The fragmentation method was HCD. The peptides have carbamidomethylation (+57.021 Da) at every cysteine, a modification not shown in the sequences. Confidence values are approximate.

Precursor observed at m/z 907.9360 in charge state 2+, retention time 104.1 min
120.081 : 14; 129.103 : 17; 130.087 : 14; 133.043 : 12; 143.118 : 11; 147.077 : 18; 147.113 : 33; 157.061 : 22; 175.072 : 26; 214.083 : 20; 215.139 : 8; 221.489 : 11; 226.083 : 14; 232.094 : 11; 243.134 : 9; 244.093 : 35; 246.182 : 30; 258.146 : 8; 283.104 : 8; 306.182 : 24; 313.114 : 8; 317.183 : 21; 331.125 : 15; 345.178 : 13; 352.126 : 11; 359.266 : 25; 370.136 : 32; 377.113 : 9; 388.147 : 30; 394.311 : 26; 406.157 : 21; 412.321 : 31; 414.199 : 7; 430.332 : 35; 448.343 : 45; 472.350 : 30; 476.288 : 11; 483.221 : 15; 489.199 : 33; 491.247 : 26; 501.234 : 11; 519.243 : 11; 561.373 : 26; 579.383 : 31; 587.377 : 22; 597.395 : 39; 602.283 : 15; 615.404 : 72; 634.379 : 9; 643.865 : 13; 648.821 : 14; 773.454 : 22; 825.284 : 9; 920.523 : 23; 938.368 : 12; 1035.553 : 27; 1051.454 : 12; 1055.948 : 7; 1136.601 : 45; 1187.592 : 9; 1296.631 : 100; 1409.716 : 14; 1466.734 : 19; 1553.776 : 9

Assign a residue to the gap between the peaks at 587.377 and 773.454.
That is a gap of 186.077, so it matches tryptophan (W) (residue mass 186.079).

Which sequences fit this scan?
{"SSSSGICTDFWDLLVK": "99%"}

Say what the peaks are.
120.081 is F immonium, 129.103 is y1-H2O, 130.087 is y1-NH3, 133.043 is C(cam) immonium, 147.077 is a2, 147.113 is y1, 157.061 is b2-H2O, 175.072 is b2, 214.083 is internal-SSG-H2O, 232.094 is internal-SSG, 244.093 is b3-H2O, 246.182 is y2, 258.146 is internal-SGI, 331.125 is b4-H2O, 345.178 is internal-SSGI, 359.266 is y3, 377.113 is internal-CTD, 388.147 is b5-H2O, 406.157 is b5, 472.350 is y4, 491.247 is a6, 501.234 is b6-H2O, 519.243 is b6, 587.377 is y5, 648.821 is y10^2, 773.454 is y6, 920.523 is y7, 1035.553 is y8, 1136.601 is y9, 1296.631 is y10, 1409.716 is y11, 1466.734 is y12, 1553.776 is y13

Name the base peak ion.
m/z 1296.631 = y10; the last 10 residues (CTDFWDLLVK), charge 1+.

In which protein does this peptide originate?
E3 ubiquitin-protein ligase HUWE1 (HUWE1, Q7Z6Z7), residues 3379 to 3394.